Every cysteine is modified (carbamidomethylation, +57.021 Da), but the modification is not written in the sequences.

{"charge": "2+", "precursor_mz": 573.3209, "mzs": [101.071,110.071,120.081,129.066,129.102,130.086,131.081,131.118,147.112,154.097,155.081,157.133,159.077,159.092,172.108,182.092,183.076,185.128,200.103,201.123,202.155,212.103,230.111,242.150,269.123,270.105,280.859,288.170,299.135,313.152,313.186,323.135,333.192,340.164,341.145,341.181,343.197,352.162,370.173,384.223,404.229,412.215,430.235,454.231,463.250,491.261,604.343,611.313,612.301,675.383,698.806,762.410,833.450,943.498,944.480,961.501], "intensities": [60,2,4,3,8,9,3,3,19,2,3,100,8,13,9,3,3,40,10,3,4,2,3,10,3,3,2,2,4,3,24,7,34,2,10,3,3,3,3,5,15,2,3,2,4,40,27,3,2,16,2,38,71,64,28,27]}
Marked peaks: y1 +K (147.112), y2 +W (333.192), y3 +A (404.229), y4 +S (491.261), y5 +L (604.343), y6 +A (675.383), y7 +S (762.410), y8 +A (833.450), y9 +Q (961.501), b2 +AL (185.128), b3 +Q (313.186), b4 +A (384.223), y1-H2O (129.102), y1-NH3 (130.086), y9-H2O (943.498), y9-NH3 (944.480), b5-NH3 (454.231), a2 (157.133), int(AS-CO) (131.081), int(AS) (159.077), int(QA-CO) (172.108), int(QA) (200.103), int(LS) (201.123), int(ASA-H2O) (212.103), int(ASA) (230.111), int(LQ) (242.150), int(ASAL) (343.197), imm Q (101.071), imm W (159.092)
Best match: ALQASALSAWK
Certainty: firm
Monoisotopic mass: 1144.6241 Da; Bond coverage: 9 of 10; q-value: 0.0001; Species: Danio rerio; Order not shown by the fragments: A1-L2

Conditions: The sample was prepared from Danio rerio. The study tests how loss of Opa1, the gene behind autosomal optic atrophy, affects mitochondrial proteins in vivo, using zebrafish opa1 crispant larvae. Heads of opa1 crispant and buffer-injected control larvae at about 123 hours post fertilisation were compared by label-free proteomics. Sample conditions: material: larval heads. For digestion, trypsin was used. Instrument | Q Exactive. Peaks come from MaxQuant's processed lists, in which most multiply charged fragments are given as 1+.